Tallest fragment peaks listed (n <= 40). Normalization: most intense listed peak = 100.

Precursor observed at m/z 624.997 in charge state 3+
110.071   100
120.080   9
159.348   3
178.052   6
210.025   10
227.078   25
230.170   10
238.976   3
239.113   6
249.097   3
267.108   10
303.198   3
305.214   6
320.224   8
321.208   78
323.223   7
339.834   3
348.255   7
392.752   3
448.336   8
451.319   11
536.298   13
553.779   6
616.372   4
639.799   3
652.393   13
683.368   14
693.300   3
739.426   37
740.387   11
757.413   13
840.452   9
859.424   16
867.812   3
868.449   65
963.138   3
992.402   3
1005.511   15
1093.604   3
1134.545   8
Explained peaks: 451.319 y1, 652.393 y4, 739.426 y5, 536.298 b3, 683.368 b4, 740.387 b5, 868.449 b6, 1005.511 b7, 1134.545 b8, 639.799 b10++, 840.452 a6, 239.113 internal-HE-CO, 249.097 internal-HE-H2O, 267.108 internal-HE, 110.071 H immonium, 120.080 F immonium, 305.214 whole tag
What it could be:
1) [TMTpro]-SSGFGQHESGSGK[TMTpro], 99%
Modifications: a TMTpro tag on the N-terminus and a TMTpro tag on K13 | Bonds covered: 9 of 12 | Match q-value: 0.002 | Protein: Filaggrin-2 (FLG2, Q5D862) | Position in protein: 971-983 | Organism: Homo sapiens

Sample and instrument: This one is from Rattus norvegicus. Recorded for this sample: material: primary neurons. Proteins were cut into peptides with trypsin. Data were collected on Orbitrap Exploris 480. Fragment peaks have been charge-reduced to 1+ wherever their charge could be determined.